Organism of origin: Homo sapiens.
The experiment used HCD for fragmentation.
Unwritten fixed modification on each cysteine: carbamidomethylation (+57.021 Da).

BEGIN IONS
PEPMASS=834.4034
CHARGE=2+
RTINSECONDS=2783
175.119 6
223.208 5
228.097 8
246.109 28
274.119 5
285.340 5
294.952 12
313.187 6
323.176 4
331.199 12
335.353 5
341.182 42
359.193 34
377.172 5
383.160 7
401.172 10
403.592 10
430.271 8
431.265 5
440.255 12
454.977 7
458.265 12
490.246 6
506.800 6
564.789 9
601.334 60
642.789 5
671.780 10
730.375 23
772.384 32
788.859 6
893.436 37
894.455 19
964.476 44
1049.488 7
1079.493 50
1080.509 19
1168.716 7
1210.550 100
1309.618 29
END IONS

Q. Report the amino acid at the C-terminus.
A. The residue is arginine (R).

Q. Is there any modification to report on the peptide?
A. Modifications to report: none.

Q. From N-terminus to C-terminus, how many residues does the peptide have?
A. The peptide has 15 residues.

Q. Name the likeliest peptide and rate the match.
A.
1. SGTLVMDAYEPEISR: 99%

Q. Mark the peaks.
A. {"y1": 175.119, "y5": 601.334, "y6": 730.375, "y7": 893.436, "y8": 964.476, "y9": 1079.493, "y10": 1210.550, "y11": 1309.618, "b3": 246.109, "b4": 359.193, "b5": 458.265, "b3-H2O": 228.097, "b4-H2O": 341.182, "b5-H2O": 440.255, "a4": 331.199, "a5": 430.271}

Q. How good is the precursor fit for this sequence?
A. Using the theoretical m/z of 834.4009, one obtains an error of +3.0 ppm.